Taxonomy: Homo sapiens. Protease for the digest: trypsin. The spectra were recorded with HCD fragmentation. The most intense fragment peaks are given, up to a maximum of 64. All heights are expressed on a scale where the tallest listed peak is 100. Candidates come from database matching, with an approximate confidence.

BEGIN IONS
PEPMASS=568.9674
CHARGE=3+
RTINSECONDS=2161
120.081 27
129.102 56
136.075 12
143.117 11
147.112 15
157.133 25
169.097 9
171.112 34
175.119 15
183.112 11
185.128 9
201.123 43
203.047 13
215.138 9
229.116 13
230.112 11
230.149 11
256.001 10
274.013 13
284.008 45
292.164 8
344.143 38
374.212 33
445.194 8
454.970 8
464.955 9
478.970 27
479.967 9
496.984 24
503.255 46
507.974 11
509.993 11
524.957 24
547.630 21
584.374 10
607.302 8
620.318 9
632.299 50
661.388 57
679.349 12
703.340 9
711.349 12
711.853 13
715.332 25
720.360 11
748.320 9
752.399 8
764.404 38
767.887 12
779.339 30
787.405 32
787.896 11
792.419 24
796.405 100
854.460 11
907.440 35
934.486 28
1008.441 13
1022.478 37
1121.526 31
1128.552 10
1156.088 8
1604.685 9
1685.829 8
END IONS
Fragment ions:
175.119 → y1 +R
374.212 → y3 +AQ
503.255 → y4 +E
632.299 → y5 +E
779.339 → y6 +M[Oxidation]
1008.441 → y8 +TQ
1121.526 → y9 +L
711.349 → y12 2+ +TKA
767.887 → y13 2+ +L
796.405 → y14 2+ +G
171.112 → b2 +IG
584.374 → b6
715.332 → y6-CH4SO
445.194 → y7-H2O 2+
1128.552 → y10-CH4SO
764.404 → y14-CH4SO 2+
787.405 → y14-H2O 2+
787.896 → y14-NH3 2+
143.117 → a2
547.630 → prec-CH4SO 3+
711.853 → y12 2+ isotope
Top candidate: IGLTKALTQM[Oxidation]EEAQR [very strong]
Explained intensity: 41%
Protein: Outer kinetochore KNL1 complex subunit ZWINT (ZWINT, O95229)
Residues: 112-126
Neutral mass: 1703.880 Da
Residues the ladder does not order: T4-A6, T8-Q9, A13-Q14